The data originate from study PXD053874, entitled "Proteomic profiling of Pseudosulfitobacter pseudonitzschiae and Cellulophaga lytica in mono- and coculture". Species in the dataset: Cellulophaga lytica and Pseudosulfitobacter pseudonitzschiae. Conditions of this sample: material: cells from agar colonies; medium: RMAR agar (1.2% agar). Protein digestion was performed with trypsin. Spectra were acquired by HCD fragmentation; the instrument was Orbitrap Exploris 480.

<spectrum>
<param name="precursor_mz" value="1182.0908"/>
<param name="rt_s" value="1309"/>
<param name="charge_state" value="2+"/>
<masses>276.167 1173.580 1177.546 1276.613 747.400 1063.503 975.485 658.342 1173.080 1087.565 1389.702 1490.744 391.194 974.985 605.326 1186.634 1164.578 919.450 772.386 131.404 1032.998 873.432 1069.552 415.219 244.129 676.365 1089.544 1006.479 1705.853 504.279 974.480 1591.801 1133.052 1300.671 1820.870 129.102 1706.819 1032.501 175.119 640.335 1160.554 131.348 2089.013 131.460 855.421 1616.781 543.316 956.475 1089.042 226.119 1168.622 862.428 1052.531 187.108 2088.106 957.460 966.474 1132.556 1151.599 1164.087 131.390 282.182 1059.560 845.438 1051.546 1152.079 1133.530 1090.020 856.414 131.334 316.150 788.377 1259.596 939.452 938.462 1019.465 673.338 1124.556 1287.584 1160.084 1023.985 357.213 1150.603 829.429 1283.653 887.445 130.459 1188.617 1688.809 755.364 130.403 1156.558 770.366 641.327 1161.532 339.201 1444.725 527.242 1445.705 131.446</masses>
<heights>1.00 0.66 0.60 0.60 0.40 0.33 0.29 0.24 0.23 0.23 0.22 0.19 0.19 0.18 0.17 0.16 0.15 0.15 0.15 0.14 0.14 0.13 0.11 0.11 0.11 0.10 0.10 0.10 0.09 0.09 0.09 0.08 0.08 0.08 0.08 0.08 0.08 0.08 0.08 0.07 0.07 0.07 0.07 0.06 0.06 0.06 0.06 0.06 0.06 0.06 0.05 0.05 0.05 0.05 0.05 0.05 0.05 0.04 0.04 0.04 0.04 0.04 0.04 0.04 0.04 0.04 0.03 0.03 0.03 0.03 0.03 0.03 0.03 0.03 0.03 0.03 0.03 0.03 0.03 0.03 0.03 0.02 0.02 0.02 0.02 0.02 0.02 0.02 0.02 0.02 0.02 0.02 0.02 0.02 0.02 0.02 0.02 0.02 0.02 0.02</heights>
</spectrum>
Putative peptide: VSIDKDNTTIVNGSGDAATIDTR
Conf.: 99%
Lower-ranked matches: none in contention
Modified residues: none
Elemental formula: C96H163N29O40
Backbone bonds with an ion: 22 of 22
Order taken from the database: none
Marked peaks: 175.119 y1+ | 187.108 b2+ | 244.129 int(DK) | 276.167 y2+ | 282.182 b3-H2O+ | 316.150 int(SID) | 357.213 int(IDK) | 391.194 y3+ | 415.219 b4+ | 504.279 y4+ | 543.316 b5+ | 605.326 y5+ | 640.335 b6-H2O+ | 658.342 b6+ | 676.365 y6+ | 747.400 y7+ | 755.364 b7-NH3+ | 772.386 b7+ | 845.438 a8+ | 855.421 b8-H2O+ | 856.414 b8-NH3+ | 862.428 y8+ | 873.432 b8+ | 919.450 y9+ | 956.475 b9-H2O+ | 957.460 b9-NH3+ | 966.474 y19-NH3++ | 974.480 b9+ | 974.985 y19++ | 975.485 y19++ iso1 | 1006.479 y10+ | 1023.985 y20-NH3++ | 1032.501 y20++ | 1032.998 y20++ iso1 | 1063.503 y11+ | 1069.552 b10-H2O+ | 1087.565 b10+ | 1089.042 y21++ | 1089.544 y21++ iso1 | 1132.556 y22++ | 1133.052 y22++ iso1 | 1168.622 b11-H2O+ | 1173.080 p-H2O++ | 1173.580 p-NH3++ | 1177.546 y12+ | 1186.634 b11+ | 1259.596 y13-NH3+ | 1276.613 y13+ | 1283.653 b12-NH3+ | 1300.671 b12+ | 1389.702 y14+ | 1444.725 b14+ | 1490.744 y15+ | 1591.801 y16+ | 1616.781 b16+ | 1688.809 y17-NH3+ | 1820.870 y18+